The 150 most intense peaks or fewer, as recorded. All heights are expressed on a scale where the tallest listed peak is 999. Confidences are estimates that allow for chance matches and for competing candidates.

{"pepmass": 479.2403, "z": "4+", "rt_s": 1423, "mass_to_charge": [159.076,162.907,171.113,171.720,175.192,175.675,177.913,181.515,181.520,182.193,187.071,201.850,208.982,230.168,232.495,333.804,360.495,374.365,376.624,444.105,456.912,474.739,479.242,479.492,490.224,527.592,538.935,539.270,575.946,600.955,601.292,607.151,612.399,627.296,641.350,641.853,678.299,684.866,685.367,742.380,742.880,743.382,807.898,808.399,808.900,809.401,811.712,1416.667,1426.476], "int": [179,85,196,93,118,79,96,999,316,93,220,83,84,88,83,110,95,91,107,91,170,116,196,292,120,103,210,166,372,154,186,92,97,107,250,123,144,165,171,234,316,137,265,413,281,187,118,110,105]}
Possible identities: {"LGEMDSPTRDTNHSLLK": "probable, 90%"}
PTMs: none | Monoisotopic mass: 1912.9313 Da
Ion assignments:
m/z 641.35: y11^2
m/z 684.87: y12^2
m/z 456.91: y12^3
m/z 742.38: y13^2
m/z 807.90: y14^2
m/z 538.94: y14^3
m/z 600.96: y16^3
m/z 171.11: b2
m/z 474.74: prec-H2O^4
m/z 479.24: prec^4
m/z 479.49: prec^4 isotope
m/z 539.27: y14^3 isotope
m/z 601.29: y16^3 isotope
m/z 641.85: y11^2 isotope
m/z 685.37: y12^2 isotope
m/z 742.88: y13^2 isotope
m/z 743.38: y13^2 2nd isotope
m/z 808.40: y14^2 isotope
m/z 808.90: y14^2 2nd isotope
m/z 809.40: y14^2 3rd isotope

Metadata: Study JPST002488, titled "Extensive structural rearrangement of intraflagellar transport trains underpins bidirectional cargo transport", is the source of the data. The sample is from Chlamydomonas reinhardtii. Sample details: strain: CC-4422 (dhc1b-3, mt+); genotype: dhc1b-3 temperature-sensitive dynein-2 heavy chain mutant; material: cilia; treatment: 34 °C for 10 hours, in situ DSSO cross-linking; medium: Tris-acetate-phosphate (TAP); extract: DSSO cross-linked peptides, size exclusion chromatography fraction; fraction: SEC C4. enzyme=trypsin. Spectrometer: Orbitrap Eclipse.